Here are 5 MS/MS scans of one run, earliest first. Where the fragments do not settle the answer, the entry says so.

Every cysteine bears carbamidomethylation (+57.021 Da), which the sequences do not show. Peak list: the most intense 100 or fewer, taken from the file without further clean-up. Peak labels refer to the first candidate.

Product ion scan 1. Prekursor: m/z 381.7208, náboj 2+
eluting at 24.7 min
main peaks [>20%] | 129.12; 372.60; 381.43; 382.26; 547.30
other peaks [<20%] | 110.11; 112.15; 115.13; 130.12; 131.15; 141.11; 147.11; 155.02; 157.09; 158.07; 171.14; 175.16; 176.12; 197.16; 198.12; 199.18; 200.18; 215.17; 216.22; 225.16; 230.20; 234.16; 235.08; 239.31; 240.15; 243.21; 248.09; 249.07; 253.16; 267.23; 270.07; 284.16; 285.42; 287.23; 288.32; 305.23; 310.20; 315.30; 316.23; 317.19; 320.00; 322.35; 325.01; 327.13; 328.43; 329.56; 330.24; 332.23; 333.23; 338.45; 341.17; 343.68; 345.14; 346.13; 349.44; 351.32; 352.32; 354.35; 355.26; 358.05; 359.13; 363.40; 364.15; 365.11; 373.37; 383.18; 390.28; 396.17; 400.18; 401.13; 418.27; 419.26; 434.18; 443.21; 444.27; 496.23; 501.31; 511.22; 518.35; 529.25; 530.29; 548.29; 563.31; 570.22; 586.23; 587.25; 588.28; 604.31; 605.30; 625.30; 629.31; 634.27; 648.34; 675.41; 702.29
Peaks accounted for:
147.11  y1 +K
248.09  y2 +T
305.23  y3 +G
418.27  y4 +L
547.30  y5 +E
675.41  y6 +K
338.45  y6²⁺
216.22  b2 +SK
345.14  b3 +E
129.12  y1-H2O
529.25  y5-H2O
327.13  b3-H2O
317.19  a3
372.60  precursor-H2O²⁺
419.26  y4 isotope
548.29  y5 isotope
Suggested sequence: SKELGTK - 0.90

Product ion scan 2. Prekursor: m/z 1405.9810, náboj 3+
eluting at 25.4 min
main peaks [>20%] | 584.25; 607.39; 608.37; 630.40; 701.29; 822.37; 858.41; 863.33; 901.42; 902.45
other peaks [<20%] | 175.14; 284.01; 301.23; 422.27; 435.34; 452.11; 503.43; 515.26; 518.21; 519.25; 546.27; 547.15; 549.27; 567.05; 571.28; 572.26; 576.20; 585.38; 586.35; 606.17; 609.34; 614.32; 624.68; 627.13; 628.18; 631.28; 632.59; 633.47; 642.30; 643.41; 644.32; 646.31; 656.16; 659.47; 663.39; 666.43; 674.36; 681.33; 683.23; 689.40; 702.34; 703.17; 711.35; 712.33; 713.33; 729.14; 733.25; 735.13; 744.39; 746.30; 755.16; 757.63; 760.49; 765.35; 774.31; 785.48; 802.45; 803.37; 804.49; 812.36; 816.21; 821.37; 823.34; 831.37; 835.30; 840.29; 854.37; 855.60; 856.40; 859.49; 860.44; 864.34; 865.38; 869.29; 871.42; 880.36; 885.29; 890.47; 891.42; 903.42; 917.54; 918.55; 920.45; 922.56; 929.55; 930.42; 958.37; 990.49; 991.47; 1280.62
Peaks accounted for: no assignments
Suggested sequence: unknown

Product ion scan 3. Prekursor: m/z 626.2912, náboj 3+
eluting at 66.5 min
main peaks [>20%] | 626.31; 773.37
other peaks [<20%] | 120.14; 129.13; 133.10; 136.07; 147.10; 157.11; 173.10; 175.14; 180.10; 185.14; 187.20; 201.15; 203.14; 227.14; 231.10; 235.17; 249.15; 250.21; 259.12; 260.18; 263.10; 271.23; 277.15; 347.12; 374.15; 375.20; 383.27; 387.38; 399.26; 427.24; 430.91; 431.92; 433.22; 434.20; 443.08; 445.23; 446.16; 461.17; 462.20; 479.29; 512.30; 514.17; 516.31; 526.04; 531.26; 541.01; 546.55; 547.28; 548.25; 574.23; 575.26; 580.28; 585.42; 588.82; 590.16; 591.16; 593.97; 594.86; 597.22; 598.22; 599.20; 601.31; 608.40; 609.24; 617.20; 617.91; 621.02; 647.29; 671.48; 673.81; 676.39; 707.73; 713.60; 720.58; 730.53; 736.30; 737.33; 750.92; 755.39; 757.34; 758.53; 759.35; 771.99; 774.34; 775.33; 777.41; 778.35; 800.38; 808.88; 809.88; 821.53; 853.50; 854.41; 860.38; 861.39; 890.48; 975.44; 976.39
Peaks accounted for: no assignments
Suggested sequence: none found

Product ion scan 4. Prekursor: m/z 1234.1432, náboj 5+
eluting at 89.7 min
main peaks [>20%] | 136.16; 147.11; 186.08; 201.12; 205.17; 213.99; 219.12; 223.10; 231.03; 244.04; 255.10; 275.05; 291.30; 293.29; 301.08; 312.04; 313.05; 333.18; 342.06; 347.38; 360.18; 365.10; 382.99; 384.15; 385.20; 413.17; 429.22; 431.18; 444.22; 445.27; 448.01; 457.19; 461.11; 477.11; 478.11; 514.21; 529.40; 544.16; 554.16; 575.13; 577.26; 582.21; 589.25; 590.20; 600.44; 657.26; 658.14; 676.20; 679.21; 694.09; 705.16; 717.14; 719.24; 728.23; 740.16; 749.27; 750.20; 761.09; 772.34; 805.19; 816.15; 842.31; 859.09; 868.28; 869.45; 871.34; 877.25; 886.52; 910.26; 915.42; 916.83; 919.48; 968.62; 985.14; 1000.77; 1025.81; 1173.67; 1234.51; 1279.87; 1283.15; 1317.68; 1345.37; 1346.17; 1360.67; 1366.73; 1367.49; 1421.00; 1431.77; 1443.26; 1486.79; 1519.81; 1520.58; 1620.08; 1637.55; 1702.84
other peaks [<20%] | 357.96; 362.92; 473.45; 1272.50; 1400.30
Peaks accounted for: no assignments
Suggested sequence: unassigned

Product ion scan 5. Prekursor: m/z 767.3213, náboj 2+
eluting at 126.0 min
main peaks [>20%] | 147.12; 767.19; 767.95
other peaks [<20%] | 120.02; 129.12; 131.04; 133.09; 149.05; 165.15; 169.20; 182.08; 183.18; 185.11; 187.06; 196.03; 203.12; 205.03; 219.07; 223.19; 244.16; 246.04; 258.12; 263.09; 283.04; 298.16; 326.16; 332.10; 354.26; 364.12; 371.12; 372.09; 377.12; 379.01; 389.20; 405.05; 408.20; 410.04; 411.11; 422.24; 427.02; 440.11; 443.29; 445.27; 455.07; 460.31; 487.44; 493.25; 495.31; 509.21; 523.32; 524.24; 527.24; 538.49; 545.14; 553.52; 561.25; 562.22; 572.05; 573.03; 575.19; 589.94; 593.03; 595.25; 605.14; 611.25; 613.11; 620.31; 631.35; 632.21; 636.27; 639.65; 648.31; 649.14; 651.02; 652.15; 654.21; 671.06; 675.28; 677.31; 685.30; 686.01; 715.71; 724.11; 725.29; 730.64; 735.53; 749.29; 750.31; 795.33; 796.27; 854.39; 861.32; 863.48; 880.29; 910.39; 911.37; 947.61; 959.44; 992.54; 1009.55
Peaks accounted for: no assignments
Suggested sequence: unidentified

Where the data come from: This sample is of Mus musculus origin. The sample: material: foetal testis; time: embryonic day 16.5; genotype: wild type; treatment: benzonase; extract: anti-HA immunoprecipitation. The proteins had been digested by trypsin. Mass spectrometer Orbitrap Fusion Lumos, fragmentation HCD. The fragment scans are low resolution (about ±0.5 m/z).